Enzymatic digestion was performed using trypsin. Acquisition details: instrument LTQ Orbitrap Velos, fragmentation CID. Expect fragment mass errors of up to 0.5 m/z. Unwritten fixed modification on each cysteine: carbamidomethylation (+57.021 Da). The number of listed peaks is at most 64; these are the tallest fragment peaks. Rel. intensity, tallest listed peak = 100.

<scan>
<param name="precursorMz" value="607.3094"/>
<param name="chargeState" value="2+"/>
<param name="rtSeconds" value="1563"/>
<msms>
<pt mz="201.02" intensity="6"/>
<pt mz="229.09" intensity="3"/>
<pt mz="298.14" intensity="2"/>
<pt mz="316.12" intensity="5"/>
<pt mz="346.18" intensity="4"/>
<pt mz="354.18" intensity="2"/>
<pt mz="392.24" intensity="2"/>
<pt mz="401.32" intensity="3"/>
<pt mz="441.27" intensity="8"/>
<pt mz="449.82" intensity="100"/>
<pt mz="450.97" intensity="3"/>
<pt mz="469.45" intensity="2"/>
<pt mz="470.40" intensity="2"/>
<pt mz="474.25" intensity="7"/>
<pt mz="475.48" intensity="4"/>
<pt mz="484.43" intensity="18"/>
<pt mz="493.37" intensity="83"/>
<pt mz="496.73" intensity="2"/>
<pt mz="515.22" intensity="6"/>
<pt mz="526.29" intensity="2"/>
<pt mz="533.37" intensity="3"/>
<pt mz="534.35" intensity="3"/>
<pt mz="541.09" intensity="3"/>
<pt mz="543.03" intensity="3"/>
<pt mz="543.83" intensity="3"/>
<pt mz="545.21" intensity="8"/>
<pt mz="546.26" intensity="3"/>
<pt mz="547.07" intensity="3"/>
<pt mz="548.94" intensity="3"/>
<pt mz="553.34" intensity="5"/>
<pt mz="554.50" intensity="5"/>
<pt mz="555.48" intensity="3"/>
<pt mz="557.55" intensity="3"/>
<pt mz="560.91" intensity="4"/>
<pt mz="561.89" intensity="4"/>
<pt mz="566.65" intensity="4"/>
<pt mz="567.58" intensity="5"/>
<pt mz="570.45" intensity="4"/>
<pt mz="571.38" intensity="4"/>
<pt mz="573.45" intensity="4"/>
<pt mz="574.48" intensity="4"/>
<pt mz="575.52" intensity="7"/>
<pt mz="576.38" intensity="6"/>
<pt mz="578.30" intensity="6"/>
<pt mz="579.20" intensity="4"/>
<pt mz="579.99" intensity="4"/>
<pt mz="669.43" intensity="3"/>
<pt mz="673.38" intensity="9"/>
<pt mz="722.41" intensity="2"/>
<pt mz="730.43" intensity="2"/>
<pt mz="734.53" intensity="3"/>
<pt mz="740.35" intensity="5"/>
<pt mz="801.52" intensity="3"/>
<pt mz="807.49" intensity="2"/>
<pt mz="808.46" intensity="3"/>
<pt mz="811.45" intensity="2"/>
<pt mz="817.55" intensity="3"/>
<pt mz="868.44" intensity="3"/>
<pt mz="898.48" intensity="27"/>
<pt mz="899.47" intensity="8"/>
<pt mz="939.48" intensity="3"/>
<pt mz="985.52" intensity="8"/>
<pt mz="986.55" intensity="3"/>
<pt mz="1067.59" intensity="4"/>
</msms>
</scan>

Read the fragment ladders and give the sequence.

For precursor m/z 607.3094 and charge 2+: neutral mass 1212.604 Da.

The y ladder begins at 19.018 (water plus a proton) and is read from the C-terminus:
y 346.18: +327.16 = a gap of unknown composition
y 474.25: +128.07 = K/Q
y 545.21: +70.96 = A
y 673.38: +128.17 = K/Q
y 898.48: +225.10 = possibly K/Q + P (order not shown)
y 985.52: +87.04 = S
What remains between the final y ion and the whole peptide (MH+)? 228.09 = possibly D + L/I, or E + V, or M + P, or N + N (order not shown)

b series read N-terminus first; origin at a proton (1.007):
b2 229.09: +228.08 = possibly D + L/I, or E + V, or M + P, or N + N (order not shown)
b3 316.12: +87.03 = S
b 669.43: +353.31 = a gap of unknown composition
b 740.35: +70.92 = A
b 868.44: +128.09 = K/Q
b 939.48: +71.04 = A
b 1067.59: +128.11 = K/Q
Delta (MH+ - H2O - last b): 128.01 = K/Q

Putting the steps together: [228.08 Da]S[225.10 Da](K/Q)A(K/Q)A(K/Q)(K/Q). This is not a full sequence.

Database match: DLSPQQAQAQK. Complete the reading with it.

228.08 Da is DL, whose residues add up to 228.111.
225.10 Da is PQ, whose residues add up to 225.111.
Total: 1212.610 Da calculated, 1212.604 Da from the precursor.

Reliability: 0.99
Fragment assignments: a2 at 201.02, b2 at 229.09, b3-H2O at 298.14, b3 at 316.12, y3 at 346.18, y8(2+) at 449.82, y4 at 474.25, y9-H2O(2+) at 484.43, y9(2+) at 493.37, y5 at 545.21, y5 isotope at 546.26, b6 at 669.43, y6 at 673.38, b7-H2O at 722.41, b7 at 740.35, b8 at 868.44, y8 at 898.48, y8 isotope at 899.47, b9 at 939.48, y9 at 985.52, y9 isotope at 986.55, b10 at 1067.59